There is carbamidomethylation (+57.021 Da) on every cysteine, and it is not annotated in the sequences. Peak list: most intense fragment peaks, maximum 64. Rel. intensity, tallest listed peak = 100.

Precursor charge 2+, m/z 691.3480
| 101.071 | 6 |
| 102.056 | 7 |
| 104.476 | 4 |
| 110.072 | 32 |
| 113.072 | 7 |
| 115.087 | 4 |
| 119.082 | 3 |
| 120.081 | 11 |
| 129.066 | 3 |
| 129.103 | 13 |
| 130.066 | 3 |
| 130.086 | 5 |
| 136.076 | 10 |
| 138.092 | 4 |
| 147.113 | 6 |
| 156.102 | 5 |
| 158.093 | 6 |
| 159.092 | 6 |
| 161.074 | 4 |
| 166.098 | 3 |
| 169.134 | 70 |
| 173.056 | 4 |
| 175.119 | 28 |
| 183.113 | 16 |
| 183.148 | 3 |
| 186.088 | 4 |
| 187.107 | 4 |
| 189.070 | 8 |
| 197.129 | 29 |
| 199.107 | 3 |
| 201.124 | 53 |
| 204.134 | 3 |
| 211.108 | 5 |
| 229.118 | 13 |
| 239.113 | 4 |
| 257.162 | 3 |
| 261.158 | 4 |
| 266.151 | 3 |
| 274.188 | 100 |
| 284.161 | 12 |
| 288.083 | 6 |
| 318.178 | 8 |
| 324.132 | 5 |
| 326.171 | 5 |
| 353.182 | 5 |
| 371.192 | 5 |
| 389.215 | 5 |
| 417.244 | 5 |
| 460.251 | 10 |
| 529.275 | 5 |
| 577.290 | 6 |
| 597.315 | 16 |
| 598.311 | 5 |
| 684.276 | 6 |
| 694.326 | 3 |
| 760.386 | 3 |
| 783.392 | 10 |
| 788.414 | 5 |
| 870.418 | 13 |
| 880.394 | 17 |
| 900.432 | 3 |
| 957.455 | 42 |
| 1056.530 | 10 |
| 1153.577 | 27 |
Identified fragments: 175.119 y1 +R; 274.188 y2 +V; 389.215 y3 +D; 460.251 y4 +A; 597.315 y5 +H; 783.392 y6 +W; 870.418 y7 +S; 957.455 y8 +S; 1056.530 y9 +V; 1153.577 y10 +P; 577.290 y10^2; 229.118 b2 +EV; 326.171 b3 +P; 158.093 y1-NH3; 257.162 y2-NH3; 211.108 b2-H2O; 102.056 a1; 201.124 a2; 169.134 VP-CO internal; 187.107 VS internal; 197.129 VP internal; 266.151 PVS-H2O internal; 284.161 PVS internal; 324.132 HAD internal; 371.192 PVSS internal; 694.326 PVSSWH internal; 110.072 H immonium; 159.092 W immonium
Peptide call: EVPVSSWHADVR, near certain, 99%
Modified residues: none; Monoisotopic mass: 1380.6786 Da; Intensity explained: 72%; Cleavages seen: 10 of 11; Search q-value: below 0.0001; Protein match: oligopeptidase A (L490_2331, A0ABR4RG06); Taxon: Bordetella bronchiseptica

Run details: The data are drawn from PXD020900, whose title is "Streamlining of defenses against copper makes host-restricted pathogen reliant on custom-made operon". The sample material stems from Bordetella bronchiseptica. Conditions of this sample: material: cells; medium: Stainer-Scholte medium. Proteins were subjected to digestion with trypsin. Acquisition instrument: Q Exactive.